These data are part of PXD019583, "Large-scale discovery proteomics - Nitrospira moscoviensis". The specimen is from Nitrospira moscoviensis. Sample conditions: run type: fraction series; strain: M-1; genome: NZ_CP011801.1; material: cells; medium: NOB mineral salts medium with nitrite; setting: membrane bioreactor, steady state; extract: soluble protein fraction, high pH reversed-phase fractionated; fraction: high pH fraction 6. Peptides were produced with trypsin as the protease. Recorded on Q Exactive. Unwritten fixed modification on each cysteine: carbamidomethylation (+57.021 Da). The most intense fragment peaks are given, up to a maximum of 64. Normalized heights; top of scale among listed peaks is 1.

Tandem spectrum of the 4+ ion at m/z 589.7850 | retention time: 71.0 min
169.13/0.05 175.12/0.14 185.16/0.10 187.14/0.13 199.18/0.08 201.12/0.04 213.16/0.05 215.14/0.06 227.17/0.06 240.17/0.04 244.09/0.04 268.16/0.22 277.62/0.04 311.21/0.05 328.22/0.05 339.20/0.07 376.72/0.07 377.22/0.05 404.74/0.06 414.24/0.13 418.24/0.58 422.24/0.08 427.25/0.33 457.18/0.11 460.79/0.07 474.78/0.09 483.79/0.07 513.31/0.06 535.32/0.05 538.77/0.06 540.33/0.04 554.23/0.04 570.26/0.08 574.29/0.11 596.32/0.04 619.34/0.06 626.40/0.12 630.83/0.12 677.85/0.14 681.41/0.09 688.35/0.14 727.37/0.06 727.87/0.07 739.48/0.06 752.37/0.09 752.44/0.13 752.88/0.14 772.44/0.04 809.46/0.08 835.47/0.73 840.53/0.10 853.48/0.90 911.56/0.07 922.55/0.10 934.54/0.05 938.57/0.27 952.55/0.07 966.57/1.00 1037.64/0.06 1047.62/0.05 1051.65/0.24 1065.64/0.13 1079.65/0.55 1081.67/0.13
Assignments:
- 175.12: y1
- 377.22: y3
- 619.34: y5
- 538.77: y9^2
- 574.29: y10^2
- 630.83: y11^2
- 688.35: y12^2
- 752.37: y14^2
- 457.18: b4
- 570.26: b5
- 752.88: y14^2 M+1
Peptide call: GFHDIPWGADLAGREDLETTR
Est. probability: 90%
Alternatives: nothing close
Monoisotopic mass: 2355.1244 Da
Mass error: -5.7 ppm
From protein: Lipoprotein (NITMOv2_0600, A0A0K2G7T7)
Residues: 36-56
Taxon: Nitrospira moscoviensis
Observed mass: 2355.111 Da
Residues whose order the peaks leave open: G1-D4, P6-W7, G8-A9, G13-D16, L17-E18